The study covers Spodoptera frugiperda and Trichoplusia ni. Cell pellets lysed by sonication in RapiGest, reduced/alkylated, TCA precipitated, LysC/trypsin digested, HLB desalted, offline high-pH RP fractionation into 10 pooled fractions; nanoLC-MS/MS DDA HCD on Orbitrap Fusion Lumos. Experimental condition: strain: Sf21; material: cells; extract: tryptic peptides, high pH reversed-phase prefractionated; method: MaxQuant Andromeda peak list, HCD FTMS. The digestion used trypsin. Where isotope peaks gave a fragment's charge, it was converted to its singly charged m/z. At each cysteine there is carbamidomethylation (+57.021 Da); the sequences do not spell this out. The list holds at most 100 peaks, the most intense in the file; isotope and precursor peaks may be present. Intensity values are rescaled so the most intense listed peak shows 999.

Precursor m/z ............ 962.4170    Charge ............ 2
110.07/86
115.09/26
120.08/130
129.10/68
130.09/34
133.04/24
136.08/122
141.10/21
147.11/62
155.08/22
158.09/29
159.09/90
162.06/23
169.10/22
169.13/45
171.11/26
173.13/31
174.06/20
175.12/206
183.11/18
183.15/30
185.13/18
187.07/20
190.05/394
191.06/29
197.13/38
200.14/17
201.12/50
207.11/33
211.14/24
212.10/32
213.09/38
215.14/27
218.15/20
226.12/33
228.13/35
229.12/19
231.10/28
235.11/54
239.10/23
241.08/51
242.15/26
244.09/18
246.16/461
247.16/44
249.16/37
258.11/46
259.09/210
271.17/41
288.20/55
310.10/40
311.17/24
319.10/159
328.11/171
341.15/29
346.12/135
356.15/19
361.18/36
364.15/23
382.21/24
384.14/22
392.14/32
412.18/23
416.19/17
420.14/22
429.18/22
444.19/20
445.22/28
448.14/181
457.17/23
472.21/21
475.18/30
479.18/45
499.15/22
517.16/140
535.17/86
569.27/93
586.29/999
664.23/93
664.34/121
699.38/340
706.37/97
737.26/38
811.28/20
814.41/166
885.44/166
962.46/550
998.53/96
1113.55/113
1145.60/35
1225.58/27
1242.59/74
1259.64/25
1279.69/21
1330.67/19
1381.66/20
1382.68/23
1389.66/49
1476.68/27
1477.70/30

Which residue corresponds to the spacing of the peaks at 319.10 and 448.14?
Observed difference: 129.04. Matching residue: glutamate (E). Residue mass: 129.04.

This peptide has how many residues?
16 residues long.

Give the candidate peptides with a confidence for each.
(+42.01)-M(+15.99)EESFEDLADIPQDAR
Confidence: 0.99

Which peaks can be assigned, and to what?
y5 (586.29); y2 (246.16); b1 (190.05); y6 (699.38); int. EE (259.09); y1 (175.12); b3 (448.14); int. EES-H2O (328.11); y7 (814.41); y8 (885.44); b2 (319.10); b4-H2O (517.16); int. EES (346.12); immonium F (120.08); y10 (1113.55); y9 (998.53); y5-NH3 (569.27); b5-H2O (664.23); b4 (535.17); y11 (1242.59); int. SF (235.11); int. EE-H2O (241.08); int. DL-CO (201.12); y12 (1389.66); int. SFED (479.18); y2 iso1 (247.16); y3 (361.18); int. PQ (226.12); int. SF-CO (207.11); int. FED (392.14); int. IP-CO (183.15); int. PQD (341.15); b1 iso1 (191.06); y1-NH3 (158.09); int. EE-CO (231.10); y13 (1476.68); int. IP (211.14); int. ESF (364.15); int. PQDA (412.18); a1 (162.06); b3-CH4SO (384.14); a3 (420.14); b6 (811.28); int. AD (187.07); int. DL (229.12); int. LA (185.13); int. QD (244.09)

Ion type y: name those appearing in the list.
y1, y2, y3, y5, y6, y7, y8, y9, y10, y11, y12 and y13.

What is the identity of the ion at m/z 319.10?
Peak m/z 319.10 -> b2: the first 2 residues (ME), charge 1+.

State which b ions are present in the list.
b1, b2, b3, b4 and b6.